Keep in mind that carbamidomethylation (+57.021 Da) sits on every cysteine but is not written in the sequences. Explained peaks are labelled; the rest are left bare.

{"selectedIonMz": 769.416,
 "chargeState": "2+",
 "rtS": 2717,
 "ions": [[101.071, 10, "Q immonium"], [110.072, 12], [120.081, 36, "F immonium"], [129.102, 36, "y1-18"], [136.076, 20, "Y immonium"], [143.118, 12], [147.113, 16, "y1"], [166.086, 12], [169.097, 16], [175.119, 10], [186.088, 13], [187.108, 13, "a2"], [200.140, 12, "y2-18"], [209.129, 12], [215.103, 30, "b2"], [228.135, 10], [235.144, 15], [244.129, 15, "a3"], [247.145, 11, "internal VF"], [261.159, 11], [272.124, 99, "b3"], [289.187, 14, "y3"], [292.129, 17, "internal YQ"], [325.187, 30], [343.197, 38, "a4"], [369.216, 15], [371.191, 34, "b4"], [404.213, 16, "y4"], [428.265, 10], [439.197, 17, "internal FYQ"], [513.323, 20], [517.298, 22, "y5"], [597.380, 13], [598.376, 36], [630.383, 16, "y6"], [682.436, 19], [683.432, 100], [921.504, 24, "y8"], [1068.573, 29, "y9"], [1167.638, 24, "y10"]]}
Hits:
- VDGVVFYQILDAAK 0.99
Modified residues: none | Formula: C72H112N16O21 | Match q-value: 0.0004 | Measured neutral mass: 1536.817 Da | Residues whose order the peaks leave open: V1-D2, Y7-Q8

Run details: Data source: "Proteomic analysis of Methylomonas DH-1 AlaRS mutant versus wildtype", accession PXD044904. Sample species: Methylomonas sp. Experimental condition: strain: DH-1; material: cells; medium: nitrate mineral salts medium with 20% methane. The proteins underwent trypsin digestion. Fragmentation: HCD; instrument: Q Exactive Plus.